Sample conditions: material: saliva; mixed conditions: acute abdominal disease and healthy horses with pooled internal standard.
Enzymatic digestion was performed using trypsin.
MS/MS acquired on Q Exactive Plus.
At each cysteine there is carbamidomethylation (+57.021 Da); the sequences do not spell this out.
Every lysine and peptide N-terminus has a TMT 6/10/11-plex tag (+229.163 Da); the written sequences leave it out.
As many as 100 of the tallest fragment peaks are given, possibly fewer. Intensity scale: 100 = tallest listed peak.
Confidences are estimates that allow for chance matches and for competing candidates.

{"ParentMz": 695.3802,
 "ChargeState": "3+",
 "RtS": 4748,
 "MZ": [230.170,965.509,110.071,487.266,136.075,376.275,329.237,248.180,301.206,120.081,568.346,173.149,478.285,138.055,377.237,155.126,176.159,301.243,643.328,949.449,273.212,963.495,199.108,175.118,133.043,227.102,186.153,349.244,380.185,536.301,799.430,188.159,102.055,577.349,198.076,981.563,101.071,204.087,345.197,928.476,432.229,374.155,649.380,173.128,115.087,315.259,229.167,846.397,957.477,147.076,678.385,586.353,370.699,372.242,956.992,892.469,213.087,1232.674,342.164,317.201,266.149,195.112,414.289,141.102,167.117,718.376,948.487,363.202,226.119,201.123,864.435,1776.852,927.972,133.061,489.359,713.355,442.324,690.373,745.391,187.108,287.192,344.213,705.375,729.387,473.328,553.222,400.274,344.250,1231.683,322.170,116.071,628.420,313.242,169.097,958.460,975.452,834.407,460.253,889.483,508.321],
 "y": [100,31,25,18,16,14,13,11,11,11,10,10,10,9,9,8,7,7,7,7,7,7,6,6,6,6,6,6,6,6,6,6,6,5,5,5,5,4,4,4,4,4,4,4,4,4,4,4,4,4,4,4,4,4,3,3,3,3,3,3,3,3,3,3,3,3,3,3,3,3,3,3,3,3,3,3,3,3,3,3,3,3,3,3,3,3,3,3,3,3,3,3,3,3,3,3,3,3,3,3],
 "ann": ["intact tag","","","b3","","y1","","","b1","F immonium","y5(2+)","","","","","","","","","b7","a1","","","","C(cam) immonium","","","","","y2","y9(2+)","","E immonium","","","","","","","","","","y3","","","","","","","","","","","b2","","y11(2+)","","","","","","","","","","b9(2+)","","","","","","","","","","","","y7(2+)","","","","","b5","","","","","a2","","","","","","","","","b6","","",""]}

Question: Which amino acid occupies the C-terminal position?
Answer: The residue is lysine (K).

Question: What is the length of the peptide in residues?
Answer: Residue count: 12.

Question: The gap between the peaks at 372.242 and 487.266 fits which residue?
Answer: Observed difference: 115.024. Matching residue: aspartate (D). Residue mass: 115.027.

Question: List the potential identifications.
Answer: AADFAEDKEICK, probability 99%